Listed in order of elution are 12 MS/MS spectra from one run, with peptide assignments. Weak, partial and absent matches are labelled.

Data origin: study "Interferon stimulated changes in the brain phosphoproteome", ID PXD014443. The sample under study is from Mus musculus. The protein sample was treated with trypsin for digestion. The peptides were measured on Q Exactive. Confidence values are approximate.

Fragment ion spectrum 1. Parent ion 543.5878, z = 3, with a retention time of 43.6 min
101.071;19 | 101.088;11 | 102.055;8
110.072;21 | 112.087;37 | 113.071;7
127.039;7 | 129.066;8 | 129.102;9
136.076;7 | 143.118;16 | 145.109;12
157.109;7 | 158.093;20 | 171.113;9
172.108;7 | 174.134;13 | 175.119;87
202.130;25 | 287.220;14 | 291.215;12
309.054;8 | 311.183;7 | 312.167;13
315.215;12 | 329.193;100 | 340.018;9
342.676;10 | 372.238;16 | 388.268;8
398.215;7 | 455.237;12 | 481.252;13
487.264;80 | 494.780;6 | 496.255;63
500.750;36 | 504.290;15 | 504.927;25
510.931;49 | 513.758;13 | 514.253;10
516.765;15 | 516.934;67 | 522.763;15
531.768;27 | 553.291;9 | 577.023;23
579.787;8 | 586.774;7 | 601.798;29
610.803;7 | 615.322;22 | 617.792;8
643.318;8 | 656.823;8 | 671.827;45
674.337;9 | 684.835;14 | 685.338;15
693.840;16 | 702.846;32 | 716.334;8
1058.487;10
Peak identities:
  175.119 y1+ +R
  329.193 y3+ +PG
  202.130 b1+ +(+144.10)-G
  315.215 b2+ +L
  372.238 b3+ +G
  487.264 b4+ +D
  615.322 b5+ +Q
  516.765 b9++
  157.109 y1-H2O+
  158.093 y1-NH3+
  311.183 y3-H2O+
  312.167 y3-NH3+
  398.215 y4-H3PO4+
  522.763 y10-H3PO4++
  601.798 b11-H3PO4++
  174.134 a1+
  287.220 a2+
  510.931 p-H3PO4+++
  143.118 int LG-CO
  171.113 int LG
  101.071 imm. Q
  112.087 imm. R-NH3
  145.109 tag ion
Likeliest peptide: (+144.10)-GLGDQSSSRTS(+79.97)PGR - fairly confident
Error: -1.3 ppm; Source protein: Sorbin and SH3 domain-containing protein 2 (Sorbs2, Q3UTJ2); Stretches of unproven order: S6-R9, T10-S11, P12-G13

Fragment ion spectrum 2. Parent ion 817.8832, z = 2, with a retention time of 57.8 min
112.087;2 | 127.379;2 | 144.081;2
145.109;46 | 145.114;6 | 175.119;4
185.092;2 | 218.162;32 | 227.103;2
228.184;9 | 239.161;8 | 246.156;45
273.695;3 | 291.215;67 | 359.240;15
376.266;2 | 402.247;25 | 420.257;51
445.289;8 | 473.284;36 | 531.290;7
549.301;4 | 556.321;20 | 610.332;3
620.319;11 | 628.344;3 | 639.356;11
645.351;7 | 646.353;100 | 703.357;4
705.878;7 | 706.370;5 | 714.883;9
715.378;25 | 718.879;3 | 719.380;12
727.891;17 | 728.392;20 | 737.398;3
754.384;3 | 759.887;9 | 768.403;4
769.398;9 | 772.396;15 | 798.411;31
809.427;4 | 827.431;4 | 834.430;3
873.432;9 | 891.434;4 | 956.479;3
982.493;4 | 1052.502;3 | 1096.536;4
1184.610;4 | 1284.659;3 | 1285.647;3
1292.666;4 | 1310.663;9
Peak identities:
  291.215 y1+ +K(+144.10)
  420.257 y2+ +E
  549.301 y3+ +E
  646.353 y4+ +P
  246.156 b1+ +(+144.10)-T
  359.240 b2+ +L
  473.284 b3+ +N
  620.319 b4+ +M(+15.99)
  402.247 y2-H2O+
  531.290 y3-H2O+
  628.344 y4-H2O+
  715.378 y5-H3PO4+
  556.321 b4-CH4SO+
  703.357 b5-H2O+
  891.434 b7-H3PO4+
  218.162 a1+
  445.289 a3+
  227.103 int PE
  145.109 tag ion
Likeliest peptide: (+144.10)-TLNM(+15.99)TTS(+79.97)PEEK(+144.10) - tentative or (+144.10)-TLNM(+15.99)T(+79.97)TSPEEK(+144.10) - doubtful
The fragments leave the site open.
Source protein: GMP synthase [glutamine-hydrolyzing] (Gmps, Q3THK7)

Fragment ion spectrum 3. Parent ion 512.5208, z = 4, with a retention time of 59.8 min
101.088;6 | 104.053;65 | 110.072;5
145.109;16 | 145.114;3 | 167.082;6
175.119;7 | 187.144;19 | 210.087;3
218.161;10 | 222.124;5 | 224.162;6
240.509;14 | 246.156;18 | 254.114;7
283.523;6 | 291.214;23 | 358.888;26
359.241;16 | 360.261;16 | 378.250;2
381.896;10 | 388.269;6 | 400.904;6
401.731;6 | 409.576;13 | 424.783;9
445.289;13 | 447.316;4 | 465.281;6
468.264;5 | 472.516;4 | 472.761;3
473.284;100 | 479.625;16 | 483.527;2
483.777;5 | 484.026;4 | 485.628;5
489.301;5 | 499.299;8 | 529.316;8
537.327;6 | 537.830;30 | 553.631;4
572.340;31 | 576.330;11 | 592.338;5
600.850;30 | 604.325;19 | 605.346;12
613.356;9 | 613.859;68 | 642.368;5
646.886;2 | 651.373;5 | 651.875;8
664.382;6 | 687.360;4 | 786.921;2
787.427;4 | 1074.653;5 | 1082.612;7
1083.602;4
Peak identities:
  291.214 y1+ +K(+144.10)
  447.316 y2+ +R
  224.162 y2++
  360.261 y3++ +K(+144.10)
  240.509 y3+++
  424.783 y4++ +E
  283.523 y4+++
  489.301 y5++ +E
  1074.653 y6+ +P
  537.830 y6++
  358.888 y6+++
  246.156 b1+ +(+144.10)-T
  359.241 b2+ +L
  473.284 b3+ +N
  604.325 b4+ +M
  529.316 y6-NH3++
  572.340 y7-H3PO4++
  687.360 b5-H2O+
  218.161 a1+
  445.289 a3+
  576.330 a4+
  104.053 imm. M
  145.109 tag ion
Likeliest peptide: (+144.10)-TLNMTTS(+79.97)PEEK(+144.10)RK(+144.10) - confident
Error: -0.3 ppm; Source protein: GMP synthase [glutamine-hydrolyzing] (Gmps, Q3THK7); Stretches of unproven order: T5-S7

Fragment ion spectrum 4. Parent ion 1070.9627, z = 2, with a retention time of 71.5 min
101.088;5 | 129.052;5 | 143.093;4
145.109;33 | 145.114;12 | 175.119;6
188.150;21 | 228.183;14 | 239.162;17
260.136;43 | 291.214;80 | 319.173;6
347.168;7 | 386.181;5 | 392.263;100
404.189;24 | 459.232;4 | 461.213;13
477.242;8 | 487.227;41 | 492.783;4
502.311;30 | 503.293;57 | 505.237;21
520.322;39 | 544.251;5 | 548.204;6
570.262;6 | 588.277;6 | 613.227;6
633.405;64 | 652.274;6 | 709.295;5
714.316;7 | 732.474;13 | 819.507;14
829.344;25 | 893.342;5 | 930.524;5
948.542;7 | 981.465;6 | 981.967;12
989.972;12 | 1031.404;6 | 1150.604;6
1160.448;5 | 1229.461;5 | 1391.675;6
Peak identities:
  291.214 y1+ +K(+144.10)
  392.263 y2+ +T
  520.322 y3+ +Q
  633.405 y4+ +I
  732.474 y5+ +V
  819.507 y6+ +S
  948.542 y7+ +E
  1150.604 y9+ +SD
  260.136 b1+ +(+144.10)-D
  347.168 b2+ +S
  404.189 b3+ +G
  505.237 b4+ +T
  652.274 b5+ +M(+15.99)
  709.295 b6+ +G
  502.311 y3-H2O+
  503.293 y3-NH3+
  1391.675 y12-H3PO4+
  386.181 b3-H2O+
  487.227 b4-H2O+
  588.277 b5-CH4SO+
  893.342 b8-H3PO4+
  319.173 a2+
  477.242 a4+
  145.109 tag ion
Likeliest peptide: (+144.10)-DSGTM(+15.99)GS(+79.97)DSDESVIQTK(+144.10) - fairly confident
Error: -0.7 ppm; Source protein: Interferon-induced helicase C domain-containing protein 1 (Ifih1, Q8R5F7); Stretches of unproven order: S7-D8, S9-D10

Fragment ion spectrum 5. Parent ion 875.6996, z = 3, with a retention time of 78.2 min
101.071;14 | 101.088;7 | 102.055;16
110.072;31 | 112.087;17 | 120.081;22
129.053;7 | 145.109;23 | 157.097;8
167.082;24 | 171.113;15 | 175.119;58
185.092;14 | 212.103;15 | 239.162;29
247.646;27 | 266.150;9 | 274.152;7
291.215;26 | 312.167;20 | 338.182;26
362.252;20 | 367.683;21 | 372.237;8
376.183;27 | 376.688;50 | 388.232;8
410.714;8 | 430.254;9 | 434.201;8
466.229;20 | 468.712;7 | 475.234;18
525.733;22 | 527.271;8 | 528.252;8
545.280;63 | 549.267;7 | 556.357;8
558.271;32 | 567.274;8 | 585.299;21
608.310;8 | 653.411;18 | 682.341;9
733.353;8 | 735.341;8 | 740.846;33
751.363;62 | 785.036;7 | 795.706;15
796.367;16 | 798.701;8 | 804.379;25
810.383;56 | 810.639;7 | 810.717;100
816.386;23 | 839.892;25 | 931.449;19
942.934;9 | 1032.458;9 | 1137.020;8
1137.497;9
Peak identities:
  175.119 y1+ +R
  338.182 y2+ +Y
  247.646 y3++ +R
  312.167 y4++ +E
  376.688 y5++ +E
  434.201 y6++ +D
  274.152 b1+ +(+144.10)-E
  430.254 b2+ +R
  545.280 b3+ +D
  682.341 b4+ +H
  735.341 y5-NH3+
  367.683 y5-H2O++
  468.712 y7-H3PO4++
  525.733 y8-H3PO4++
  740.846 y12-H3PO4++
  839.892 y14-H3PO4++
  527.271 b3-H2O+
  528.252 b3-NH3+
  751.363 b5-H3PO4+
  376.183 b5-H3PO4++
  475.234 b7-H3PO4++
  567.274 b9-H3PO4++
  157.097 int PS-CO
  167.082 int PS-H2O
  185.092 int PS
  102.055 imm. E
  110.072 imm. H
  112.087 imm. R-NH3
  120.081 imm. F
  145.109 tag ion
Likeliest peptide: (+144.10)-ERDHS(+79.97)PTPSVFNS(+79.97)DEERYR - fairly confident
Error: -1.8 ppm; Source protein: Pre-mRNA 3'-end-processing factor FIP1 (Fip1l1, Q9D824); Stretches of unproven order: S5-S13

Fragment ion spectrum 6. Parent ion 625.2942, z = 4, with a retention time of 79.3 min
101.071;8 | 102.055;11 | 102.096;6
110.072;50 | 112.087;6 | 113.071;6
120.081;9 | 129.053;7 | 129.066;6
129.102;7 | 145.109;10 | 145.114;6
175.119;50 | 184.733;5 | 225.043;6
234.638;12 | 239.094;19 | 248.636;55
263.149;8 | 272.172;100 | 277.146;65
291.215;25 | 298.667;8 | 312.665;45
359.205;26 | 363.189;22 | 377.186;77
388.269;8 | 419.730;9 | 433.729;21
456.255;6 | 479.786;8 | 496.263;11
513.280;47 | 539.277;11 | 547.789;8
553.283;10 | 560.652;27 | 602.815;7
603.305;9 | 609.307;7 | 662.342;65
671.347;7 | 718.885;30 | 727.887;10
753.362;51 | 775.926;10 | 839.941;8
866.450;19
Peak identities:
  175.119 y1+ +R
  272.172 y2+ +P
  359.205 b2+ +(+144.10)-VD
  496.263 b3+ +H
  248.636 b3++
  553.283 b4+ +G
  277.146 b4++
  312.665 b5++ +A
  753.362 b6+ +E
  377.186 b6++
  866.450 b7+ +I
  433.729 b7++
  513.280 y10-H3PO4++
  129.066 int GA
  101.071 imm. Q
  102.055 imm. E
  110.072 imm. H
  112.087 imm. R-NH3
  145.109 tag ion
Likeliest peptide: (+144.10)-VDHGAEIITQS(+79.97)PSRSSVAS(+79.97)PR - leaning or (+144.10)-VDHGAEIIT(+79.97)QSPSRSSVAS(+79.97)PR - doubtful
The fragments leave the site open.

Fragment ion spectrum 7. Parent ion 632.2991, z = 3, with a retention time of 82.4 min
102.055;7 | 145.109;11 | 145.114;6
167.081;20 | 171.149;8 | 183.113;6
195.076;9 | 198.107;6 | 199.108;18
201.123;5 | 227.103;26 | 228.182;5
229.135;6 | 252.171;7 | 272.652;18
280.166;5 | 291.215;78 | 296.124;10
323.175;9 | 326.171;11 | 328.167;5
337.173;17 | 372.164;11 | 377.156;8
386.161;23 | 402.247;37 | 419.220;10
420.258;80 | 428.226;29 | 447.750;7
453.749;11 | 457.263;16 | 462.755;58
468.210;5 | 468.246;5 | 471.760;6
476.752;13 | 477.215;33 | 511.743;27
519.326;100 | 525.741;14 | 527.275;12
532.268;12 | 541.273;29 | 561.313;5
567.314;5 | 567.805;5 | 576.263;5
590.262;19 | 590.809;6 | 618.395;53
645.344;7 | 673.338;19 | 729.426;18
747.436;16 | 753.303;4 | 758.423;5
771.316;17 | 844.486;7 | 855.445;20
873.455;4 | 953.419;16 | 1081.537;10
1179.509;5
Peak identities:
  291.215 y1+ +K(+144.10)
  420.258 y2+ +E
  519.326 y3+ +V
  618.395 y4+ +V
  747.436 y5+ +E
  844.486 y6+ +P
  468.210 b2+ +(+144.10)-RS(+79.97)
  771.316 b5+ +SSE
  386.161 b5++
  402.247 y2-H2O+
  729.426 y5-H2O+
  457.263 b3-H3PO4+
  229.135 b3-H3PO4++
  272.652 b4-H3PO4++
  673.338 b5-H3PO4+
  753.303 b5-H2O+
  337.173 b5-H3PO4++
  377.156 b5-H2O++
  953.419 b7-H3PO4+
  477.215 b7-H3PO4++
  525.741 b8-H3PO4++
  1179.509 b9-H3PO4+
  590.262 b9-H3PO4++
  199.108 int PE-CO
  227.103 int PE
  326.171 int PEV
  102.055 imm. E
  145.109 tag ion
Likeliest peptide: (+144.10)-RS(+79.97)SSELS(+79.97)PEVVEK(+144.10) - tentative or (+144.10)-RSS(+79.97)SELS(+79.97)PEVVEK(+144.10) - doubtful
The fragments leave the site open.
Source protein: Serine/arginine repetitive matrix protein 2 (Srrm2, Q8BTI8)

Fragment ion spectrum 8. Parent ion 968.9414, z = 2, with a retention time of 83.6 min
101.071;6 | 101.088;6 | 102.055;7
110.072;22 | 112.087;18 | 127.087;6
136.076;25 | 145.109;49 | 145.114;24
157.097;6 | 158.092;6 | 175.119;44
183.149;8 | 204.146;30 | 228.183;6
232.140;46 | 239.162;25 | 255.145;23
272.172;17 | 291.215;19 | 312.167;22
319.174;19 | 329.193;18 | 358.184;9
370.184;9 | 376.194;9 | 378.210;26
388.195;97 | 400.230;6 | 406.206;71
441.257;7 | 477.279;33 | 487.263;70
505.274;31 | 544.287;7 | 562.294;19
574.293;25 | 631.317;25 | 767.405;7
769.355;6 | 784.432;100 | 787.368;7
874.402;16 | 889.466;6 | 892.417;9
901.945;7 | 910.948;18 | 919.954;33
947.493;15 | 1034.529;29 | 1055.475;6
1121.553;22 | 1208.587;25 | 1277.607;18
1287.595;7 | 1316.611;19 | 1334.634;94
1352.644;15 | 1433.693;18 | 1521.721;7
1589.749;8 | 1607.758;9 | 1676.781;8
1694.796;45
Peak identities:
  175.119 y1+ +R
  272.172 y2+ +P
  329.193 y3+ +G
  400.230 y4+ +A
  487.263 y5+ +S
  574.293 y6+ +S
  784.432 y8+ +PI
  947.493 y9+ +Y
  1034.529 y10+ +S
  1121.553 y11+ +S
  1208.587 y12+ +S
  232.140 b1+ +(+144.10)-S
  319.174 b2+ +S
  406.206 b3+ +S
  505.274 b4+ +V
  562.294 b5+ +G
  158.092 y1-NH3+
  255.145 y2-NH3+
  312.167 y3-NH3+
  767.405 y8-NH3+
  1277.607 y13-H3PO4+
  1334.634 y14-H3PO4+
  1433.693 y15-H3PO4+
  1607.758 y17-H3PO4+
  388.195 b3-H2O+
  544.287 b5-H2O+
  631.317 b6-H3PO4+
  892.417 b9-H3PO4+
  1055.475 b10-H3PO4+
  1352.644 b13-H3PO4+
  204.146 a1+
  378.210 a3+
  477.279 a4+
  919.954 p-H3PO4++
  157.097 int VG
  112.087 imm. R-NH3
  136.076 imm. Y
  145.109 tag ion
Likeliest peptide: (+144.10)-SSSVGS(+79.97)SSSYPISSAGPR - fairly confident
Error: -0.8 ppm; Source protein: Plectin (Plec, Q9QXS1); Stretches of unproven order: P11-I12

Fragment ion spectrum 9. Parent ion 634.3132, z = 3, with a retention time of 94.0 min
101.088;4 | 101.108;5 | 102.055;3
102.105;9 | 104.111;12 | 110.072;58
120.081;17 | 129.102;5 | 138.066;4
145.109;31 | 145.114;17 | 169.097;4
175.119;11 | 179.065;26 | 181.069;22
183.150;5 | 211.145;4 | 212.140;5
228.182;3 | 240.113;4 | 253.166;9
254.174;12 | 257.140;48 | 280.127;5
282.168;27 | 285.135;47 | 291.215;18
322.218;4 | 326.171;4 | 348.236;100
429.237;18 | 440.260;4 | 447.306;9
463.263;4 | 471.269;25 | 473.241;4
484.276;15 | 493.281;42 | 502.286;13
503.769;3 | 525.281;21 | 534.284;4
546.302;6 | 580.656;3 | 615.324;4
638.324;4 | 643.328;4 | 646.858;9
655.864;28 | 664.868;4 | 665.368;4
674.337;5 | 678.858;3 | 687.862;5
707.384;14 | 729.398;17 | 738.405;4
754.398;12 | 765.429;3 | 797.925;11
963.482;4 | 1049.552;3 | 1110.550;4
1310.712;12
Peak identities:
  291.215 y1+ +K(+144.10)
  348.236 y2+ +G
  463.263 y3+ +D
  282.168 b1+ +(+144.10)-H
  429.237 b2+ +F
  754.398 b5+ +PLD
  546.302 y4-CH4SO+
  1049.552 y8-H3PO4+
  525.281 y8-H3PO4++
  687.862 y11-H3PO4++
  254.174 a1+
  326.171 int PLD
  473.241 int FPLD
  110.072 imm. H
  120.081 imm. F
  145.109 tag ion
Likeliest peptide: (+144.10)-HFPLDLRTS(+79.97)M(+15.99)DGK(+144.10) - tentative or (+144.10)-HFPLDLRT(+79.97)SM(+15.99)DGK(+144.10) - tentative
The fragments leave the site open.
Source protein: AMP deaminase 2 (Ampd2, Q9DBT5)

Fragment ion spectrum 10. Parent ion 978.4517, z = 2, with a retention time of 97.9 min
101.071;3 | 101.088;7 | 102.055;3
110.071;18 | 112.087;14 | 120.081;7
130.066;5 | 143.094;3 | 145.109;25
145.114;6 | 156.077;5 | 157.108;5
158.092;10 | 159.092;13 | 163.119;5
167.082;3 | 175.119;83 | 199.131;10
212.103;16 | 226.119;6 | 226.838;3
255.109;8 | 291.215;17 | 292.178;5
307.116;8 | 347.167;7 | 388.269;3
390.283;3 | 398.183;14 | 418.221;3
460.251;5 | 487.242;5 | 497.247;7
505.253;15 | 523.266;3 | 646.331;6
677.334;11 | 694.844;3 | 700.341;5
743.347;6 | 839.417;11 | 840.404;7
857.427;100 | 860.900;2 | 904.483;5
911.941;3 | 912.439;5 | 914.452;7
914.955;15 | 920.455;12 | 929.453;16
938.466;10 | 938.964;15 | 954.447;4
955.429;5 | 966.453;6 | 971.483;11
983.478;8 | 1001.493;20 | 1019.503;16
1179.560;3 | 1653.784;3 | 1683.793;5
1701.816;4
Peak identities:
  175.119 y1+ +R
  347.167 y3+ +GD
  460.251 y4+ +I
  646.331 y5+ +W
  857.427 y7+ +PN
  677.334 y11++
  292.178 b1+ +(+144.10)-F
  157.108 y1-H2O+
  158.092 y1-NH3+
  743.347 y6-NH3+
  839.417 y7-H2O+
  840.404 y7-NH3+
  954.447 y8-H2O+
  955.429 y8-NH3+
  418.221 b3-H2O+
  505.253 b4-H3PO4+
  1001.493 b8-H3PO4+
  1683.793 b14-H3PO4+
  929.453 p-H3PO4++
  212.103 int PN
  226.119 int PQ
  398.183 int PNW
  497.247 int PQRD
  101.071 imm. Q
  112.087 imm. R-NH3
  120.081 imm. F
  159.092 imm. W
  145.109 tag ion
Likeliest peptide: (+144.10)-FGSS(+79.97)PQRDPNWIGDR - leaning or (+144.10)-FGS(+79.97)SPQRDPNWIGDR - doubtful
The fragments leave the site open.
Source protein: Protein CASC3 (Casc3, Q8K3W3)

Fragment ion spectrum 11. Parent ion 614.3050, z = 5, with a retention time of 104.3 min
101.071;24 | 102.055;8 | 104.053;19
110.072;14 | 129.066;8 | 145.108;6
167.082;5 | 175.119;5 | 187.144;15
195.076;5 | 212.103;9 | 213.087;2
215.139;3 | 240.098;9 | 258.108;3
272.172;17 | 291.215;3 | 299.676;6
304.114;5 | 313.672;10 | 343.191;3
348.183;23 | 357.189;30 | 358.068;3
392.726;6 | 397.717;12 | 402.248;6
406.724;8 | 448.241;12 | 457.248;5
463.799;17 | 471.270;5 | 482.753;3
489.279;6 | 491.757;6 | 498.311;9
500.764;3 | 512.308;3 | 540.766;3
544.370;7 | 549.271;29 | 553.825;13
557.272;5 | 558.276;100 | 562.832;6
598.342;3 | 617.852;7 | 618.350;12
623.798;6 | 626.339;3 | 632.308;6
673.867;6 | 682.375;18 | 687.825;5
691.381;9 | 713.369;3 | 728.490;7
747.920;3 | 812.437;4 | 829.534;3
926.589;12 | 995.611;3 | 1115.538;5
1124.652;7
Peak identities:
  175.119 y1+ +R
  272.172 y2+ +P
  544.370 y3+ +K(+144.10)
  728.490 y5+ +LA
  829.534 y6+ +T
  926.589 y7+ +P
  463.799 y7++
  402.248 b3+ +(+144.10)-SGI
  489.279 b4+ +S
  626.339 b5+ +H
  313.672 b5++
  713.369 b6+ +S
  357.189 b6++
  812.437 b7+ +V
  406.724 b7++
  457.248 b8++ +T
  500.764 b9++ +S
  1115.538 b10+ +D
  558.276 b10++
  623.798 b11++ +M
  687.825 b12++ +Q
  995.611 y8-H3PO4+
  498.311 y8-H3PO4++
  1124.652 y9-H3PO4+
  562.832 y9-H3PO4++
  691.381 y11-H3PO4++
  747.920 y12-H3PO4++
  471.270 b4-H2O+
  348.183 b6-H2O++
  397.717 b7-H2O++
  448.241 b8-H2O++
  491.757 b9-H2O++
  549.271 b10-H2O++
  598.342 a5+
  187.144 int TI-CO
  215.139 int TI
  240.098 int EQ-H2O
  258.108 int EQ
  304.114 int TSD
  101.071 imm. Q
  102.055 imm. E
  104.053 imm. M
  110.072 imm. H
  145.108 tag ion
Likeliest peptide: (+144.10)-SGISHSVTSDMQTIEQES(+79.97)PTLAK(+144.10)PR - confident
Error: -1.6 ppm; Source protein: ADP-ribosylation factor GTPase-activating protein 3 (Arfgap3, Q9D8S3); Stretches of unproven order: S1-I3, T13-S18, L21-A22

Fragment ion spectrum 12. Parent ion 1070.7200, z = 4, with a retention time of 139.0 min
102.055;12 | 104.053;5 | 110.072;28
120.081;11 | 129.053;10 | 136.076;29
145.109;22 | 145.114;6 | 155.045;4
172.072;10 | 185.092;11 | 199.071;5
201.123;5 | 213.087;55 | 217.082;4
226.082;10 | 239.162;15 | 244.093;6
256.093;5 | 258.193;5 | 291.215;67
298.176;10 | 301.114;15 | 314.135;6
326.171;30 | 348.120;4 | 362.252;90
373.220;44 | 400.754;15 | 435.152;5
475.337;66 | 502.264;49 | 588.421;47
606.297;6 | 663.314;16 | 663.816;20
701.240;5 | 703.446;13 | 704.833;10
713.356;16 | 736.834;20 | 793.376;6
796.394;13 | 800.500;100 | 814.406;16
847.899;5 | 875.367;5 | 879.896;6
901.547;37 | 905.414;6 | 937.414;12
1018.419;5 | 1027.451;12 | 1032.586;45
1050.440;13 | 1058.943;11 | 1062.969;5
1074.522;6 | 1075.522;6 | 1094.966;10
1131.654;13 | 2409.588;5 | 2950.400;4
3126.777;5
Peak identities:
  291.215 y1+ +K(+144.10)
  362.252 y2+ +A
  475.337 y3+ +L
  588.421 y4+ +I
  703.446 y5+ +D
  800.500 y6+ +P
  400.754 y6++
  901.547 y7+ +T
  1032.586 y8+ +M
  1131.654 y9+ +V
  258.193 b1+ +(+144.10)-I
  373.220 b2+ +D
  502.264 b3+ +E
  713.356 b5+ +PN
  814.406 b6+ +T
  1074.522 b8+ +PY
  606.297 b9++ +H
  663.314 b10++ +N
  736.834 b11++ +M(+15.99)
  793.376 b12++ +I
  1058.943 b17++
  796.394 b6-H2O+
  1050.440 b17-NH3++
  172.072 int GN
  185.092 int PD-CO
  199.071 int SE-H2O
  213.087 int PD
  217.082 int SE
  226.082 int NE-H2O
  244.093 int NE
  301.114 int EGN
  314.135 int TPD
  326.171 int PDI
  102.055 imm. E
  104.053 imm. M
  110.072 imm. H
  136.076 imm. Y
  145.109 tag ion
  663.816 b10++ 13C
  1075.522 b8+ 13C
Likeliest peptide: (+144.10)-IDEPNTPYHNM(+15.99)IGDDEDAYS(+79.97)DSEGNEVMTPDILAK(+144.10) - tentative or (+144.10)-IDEPNTPYHNM(+15.99)IGDDEDAYSDS(+79.97)EGNEVMTPDILAK(+144.10) - doubtful or (+144.10)-IDEPNTPYHNM(+15.99)IGDDEDAY(+79.97)SDSEGNEVMTPDILAK(+144.10) - doubtful
The fragments leave the site open.